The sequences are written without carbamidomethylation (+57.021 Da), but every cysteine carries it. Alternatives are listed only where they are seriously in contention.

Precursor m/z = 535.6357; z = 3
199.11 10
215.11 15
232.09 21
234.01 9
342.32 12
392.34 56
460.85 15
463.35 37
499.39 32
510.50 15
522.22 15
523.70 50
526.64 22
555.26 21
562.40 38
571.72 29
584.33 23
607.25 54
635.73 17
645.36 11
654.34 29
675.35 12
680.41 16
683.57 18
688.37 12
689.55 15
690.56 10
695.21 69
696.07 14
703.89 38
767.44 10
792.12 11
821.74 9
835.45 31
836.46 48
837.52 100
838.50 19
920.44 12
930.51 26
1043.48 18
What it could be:
1) VVVPVGESYLVAGSTK | 99%
Modifications: none
Chemical formula: C73H121N17O23
Monoisotopic mass: 1603.8821 Da
Precursor error: +2.0 ppm
Explained intensity: 41%
Bonds covered: 8 of 15
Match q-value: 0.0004
Protein match: Copper amine oxidase-like N-terminal domain-containing protein (CLNEO_01590, A0A136WHZ4)
Residues: 679-694
Organism: Anaerotignum neopropionicum
Observed mass: 1603.885 Da
Ion assignments: 392.34: y4, 232.09: y5^2, 562.40: y6, 675.35: y7, 654.34: y13^2, 703.89: y14^2, 199.11: b2, 680.41: b7, 767.44: b8, 930.51: b9, 1043.48: b10, 522.22: b10^2, 571.72: b11^2, 607.25: b12^2, 645.36: y13-H2O^2, 463.35: y5 or y9^2

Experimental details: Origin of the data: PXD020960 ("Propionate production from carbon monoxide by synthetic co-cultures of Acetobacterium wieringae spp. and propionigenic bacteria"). The study's record names Acetobacterium wieringae and Anaerotignum neopropionicum DSM 3847. Cell pellets lysed in SDS buffer with sonication; 60 µg protein run shortly on SDS-PAGE, lane cut into four slices, reduced, alkylated, in-gel trypsin digested, C18 cleanup; nanoLC C18 reversed phase, LTQ-Orbitrap XL positive mode, data-dependent CID MS/MS, label-free quantitation. Sample details: strain: Acetobacterium wieringae strain JM + Anaerotignum neopropionicum DSM 3847; material: cell pellet; treatment: carbon monoxide with 20 mM acetate; medium: basal medium with 1 mM formate, 0.1 g/L yeast extract, 20 mM acetate, CO/N2/CO2 (50:30:20) headspace; time: day 15; extract: SDS lysate, in-gel trypsin digest; fraction: gel slice 2. Proteins were subjected to digestion with trypsin. MS/MS fragmentation: CID. Expect fragment mass errors of up to 0.5 m/z.